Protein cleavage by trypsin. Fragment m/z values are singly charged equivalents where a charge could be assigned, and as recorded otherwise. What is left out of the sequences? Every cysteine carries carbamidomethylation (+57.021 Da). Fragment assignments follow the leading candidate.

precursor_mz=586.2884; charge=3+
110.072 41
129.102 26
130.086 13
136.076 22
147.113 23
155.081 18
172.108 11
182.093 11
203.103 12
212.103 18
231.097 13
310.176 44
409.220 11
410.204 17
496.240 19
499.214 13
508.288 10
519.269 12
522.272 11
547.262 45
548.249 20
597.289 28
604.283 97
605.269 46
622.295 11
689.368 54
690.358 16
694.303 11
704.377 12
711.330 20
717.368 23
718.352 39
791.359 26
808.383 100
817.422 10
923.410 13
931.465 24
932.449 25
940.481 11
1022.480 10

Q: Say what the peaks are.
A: y(1) +K 147.113, y(2) +Y 310.176, y(4) +GE 496.240, y(5) +T 597.289, y(6) +N 711.330, y(7) +P 808.383, y(8) +D 923.410, y(9) +V 1022.480, b(6) 622.295, y(1)-18 129.102, y(1)-17 130.086, y(6)-17 694.303, y(7)-17 791.359, b(2)-18 182.093, b(4)-18 410.204, b(5)-18 547.262, b(5)-17 548.249, b(6)-18 604.283, b(6)-17 605.269, b(7)-18 717.368, b(7)-17 718.352, b(8)-17 817.422, b(9)-18 931.465, b(9)-17 932.449, a(2) 172.108, int PN 212.103, int PNTGE 499.214, imm H 110.072, imm Y 136.076

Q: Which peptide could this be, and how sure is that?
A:
1) QAVEHGIVDPNTGEYK - very strong, 99%

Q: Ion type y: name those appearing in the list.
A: y1, y2, y4, y5, y6, y7, y8 and y9.

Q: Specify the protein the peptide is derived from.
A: Uncharacterized protein LOC118277469 isoform X1 (LOC118277469, A0A9R0EX24, Spodoptera frugiperda), residues 2383 to 2398 (not unique: other genes encoding it, 1).

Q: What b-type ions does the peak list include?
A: b6.